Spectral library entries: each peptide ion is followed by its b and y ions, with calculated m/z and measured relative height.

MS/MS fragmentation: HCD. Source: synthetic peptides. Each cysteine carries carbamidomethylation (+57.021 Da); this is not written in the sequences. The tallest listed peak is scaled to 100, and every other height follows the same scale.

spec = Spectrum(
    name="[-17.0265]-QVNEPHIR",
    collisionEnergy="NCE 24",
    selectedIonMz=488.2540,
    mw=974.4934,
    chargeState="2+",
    masses=[175.119, 211.108, 261.661, 288.203, 325.151, 326.182, 383.204, 425.262, 454.193, 522.315, 651.357, 688.305, 765.400, 801.389],
    heights=[12, 4, 11, 10, 33, 1, 14, 7, 17, 100, 6, 7, 2, 6],
    ann=["y1", "b2", "y4²⁺", "y2", "b3", "y5²⁺", "y6²⁺", "y3", "b4", "y4", "y5", "b6", "y6", "b7"]
)

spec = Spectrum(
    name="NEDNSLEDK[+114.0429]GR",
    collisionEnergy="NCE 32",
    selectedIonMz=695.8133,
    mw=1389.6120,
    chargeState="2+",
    masses=[175.119, 232.140, 244.093, 359.120, 416.220, 459.736, 473.163, 474.278, 560.195, 574.271, 589.305, 638.792, 718.348, 831.432, 917.348, 918.464, 1032.507, 1147.534, 1276.576],
    heights=[8, 28, 47, 20, 2, 2, 8, 47, 11, 4, 53, 10, 100, 67, 2, 71, 59, 91, 4],
    ann=["y1", "y2", "b2", "b3", "y6²⁺", "y7²⁺", "b4", "y3", "b5", "y9²⁺", "y4", "y10²⁺", "y5", "y6", "b8", "y7", "y8", "y9", "y10"]
)

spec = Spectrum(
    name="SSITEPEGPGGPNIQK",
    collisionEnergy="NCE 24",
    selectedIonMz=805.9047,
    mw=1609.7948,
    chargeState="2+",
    masses=[147.113, 175.071, 275.171, 288.155, 388.255, 389.203, 518.246, 547.285, 599.351, 611.807, 656.373, 662.331, 718.873, 744.341, 801.362, 810.447, 867.468, 996.511, 1093.564, 1222.606, 1323.654, 1336.638, 1464.697],
    heights=[2, 1, 4, 3, 1, 8, 10, 29, 3, 4, 2, 6, 3, 1, 2, 9, 12, 3, 100, 9, 8, 3, 1],
    ann=["y1", "b2", "y2", "b3", "y3", "b4", "b5", "y11²⁺", "y5", "y12²⁺", "y6", "y13²⁺", "y14²⁺", "b7", "b8", "y8", "y9", "y10", "y11", "y12", "y13", "b14", "b15"]
)

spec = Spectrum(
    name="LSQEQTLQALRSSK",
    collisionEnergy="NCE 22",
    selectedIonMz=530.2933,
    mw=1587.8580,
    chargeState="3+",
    masses=[201.123, 458.225, 502.298, 566.328, 630.849, 694.878, 738.394],
    heights=[26, 3, 6, 16, 42, 97, 100],
    ann=["b2", "b4", "y9²⁺", "y10²⁺", "y11²⁺", "y12²⁺", "y13²⁺"]
)

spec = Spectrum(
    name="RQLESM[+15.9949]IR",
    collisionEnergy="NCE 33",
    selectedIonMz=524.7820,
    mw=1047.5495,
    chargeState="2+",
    masses=[175.119, 288.203, 522.270, 527.294, 614.326, 761.361, 764.397, 874.445, 892.456],
    heights=[100, 11, 22, 67, 22, 67, 22, 33, 44],
    ann=["y1", "y2", "y4", "b4", "b5", "b6", "y6", "b7", "y7"]
)

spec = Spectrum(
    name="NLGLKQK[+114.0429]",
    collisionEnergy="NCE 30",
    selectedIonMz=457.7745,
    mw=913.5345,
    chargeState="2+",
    masses=[228.134, 261.156, 285.156, 389.214, 400.753, 517.309, 630.393, 687.415],
    heights=[36, 12, 13, 16, 19, 25, 32, 100],
    ann=["b2", "y1", "b3", "y2", "y6²⁺", "y3", "y4", "y5"]
)

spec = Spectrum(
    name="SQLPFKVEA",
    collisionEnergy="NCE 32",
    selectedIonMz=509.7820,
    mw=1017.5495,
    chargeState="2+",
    masses=[216.098, 329.182, 345.695, 402.237, 446.261, 593.329, 690.382, 800.466, 803.466, 929.509],
    heights=[100, 11, 7, 2, 10, 4, 46, 3, 16, 2],
    ann=["b2", "b3", "y6²⁺", "y7²⁺", "y4", "y5", "y6", "b7", "y7", "b8"]
)

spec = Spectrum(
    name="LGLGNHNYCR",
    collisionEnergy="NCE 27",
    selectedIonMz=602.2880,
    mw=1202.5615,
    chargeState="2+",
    masses=[171.113, 175.119, 284.197, 335.150, 341.218, 375.161, 432.182, 455.261, 460.693, 498.213, 517.235, 545.746, 592.320, 612.256, 706.363, 749.315, 863.358, 869.426, 920.379, 1029.457, 1033.463, 1090.485],
    heights=[11, 13, 4, 10, 3, 13, 13, 5, 55, 17, 66, 100, 15, 45, 5, 37, 18, 6, 40, 6, 5, 12],
    ann=["b2", "y1", "b3", "y2", "b4", "y5²⁺", "y6²⁺", "b5", "y7²⁺", "y3", "y8²⁺", "y9²⁺", "b6", "y4", "b7", "y5", "y6", "b8", "y7", "b9", "y8", "y9"]
)